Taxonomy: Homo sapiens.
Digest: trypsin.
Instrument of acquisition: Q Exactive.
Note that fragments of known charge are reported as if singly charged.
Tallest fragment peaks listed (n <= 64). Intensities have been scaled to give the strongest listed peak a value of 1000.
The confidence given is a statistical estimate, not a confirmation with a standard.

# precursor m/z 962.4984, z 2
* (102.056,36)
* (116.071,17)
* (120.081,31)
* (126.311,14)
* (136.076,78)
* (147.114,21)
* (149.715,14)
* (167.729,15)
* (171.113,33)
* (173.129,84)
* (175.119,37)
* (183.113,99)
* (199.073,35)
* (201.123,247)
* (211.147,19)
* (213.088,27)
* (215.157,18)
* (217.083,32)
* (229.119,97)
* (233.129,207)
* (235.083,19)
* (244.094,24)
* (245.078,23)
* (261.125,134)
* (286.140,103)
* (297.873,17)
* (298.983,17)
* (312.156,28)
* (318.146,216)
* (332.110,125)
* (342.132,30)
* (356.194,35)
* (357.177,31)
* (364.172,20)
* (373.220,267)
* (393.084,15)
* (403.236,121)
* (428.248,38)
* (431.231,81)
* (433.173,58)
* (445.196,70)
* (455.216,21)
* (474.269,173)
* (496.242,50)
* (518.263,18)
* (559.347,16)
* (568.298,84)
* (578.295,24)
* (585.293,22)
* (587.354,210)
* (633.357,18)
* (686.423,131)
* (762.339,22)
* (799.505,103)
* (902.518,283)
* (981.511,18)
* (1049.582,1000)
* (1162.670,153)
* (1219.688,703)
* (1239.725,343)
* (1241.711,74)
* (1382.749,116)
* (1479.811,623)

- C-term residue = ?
  Residue: arginine (R).

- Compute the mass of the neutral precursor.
  1922.982 Da. Working: subtract the proton mass 1.00728 from the m/z, then multiply by 2.

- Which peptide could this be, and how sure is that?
  LSEDPYGIFCLVLTPTR
Est. probability: 0.99

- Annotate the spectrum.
  - imm E, 102.056
- imm F, 120.081
- imm Y, 136.076
- int GI, 171.113
- a2, 173.129
- y1, 175.119
- b2-18, 183.113
- int SE-18, 199.073
- b2, 201.123
- int DP, 213.088
- int SE, 217.083
- int PY-28, 233.129
- int ED, 245.078
- int PY, 261.125
- b3-18, 312.156
- int PYG, 318.146
- int SED, 332.110
- int EDP, 342.132
- y3-17, 356.194
- int IFC, 364.172
- y3, 373.220
- int PYGI, 431.231
- int DPYG, 433.173
- b4, 445.196
- y4, 474.269
- int PYGIF, 578.295
- y5, 587.354
- y6, 686.423
- b7, 762.339
- y7, 799.505
- y8, 902.518
- y9, 1049.582
- y10, 1162.670
- y11, 1219.688
- y12, 1382.749
- y13, 1479.811

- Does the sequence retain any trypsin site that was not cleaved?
  No.

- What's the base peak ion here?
  Peak m/z 1049.582 -> y9: the last 9 residues (FCLVLTPTR), charge 1+.

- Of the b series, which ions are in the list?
  b2, b4 and b7.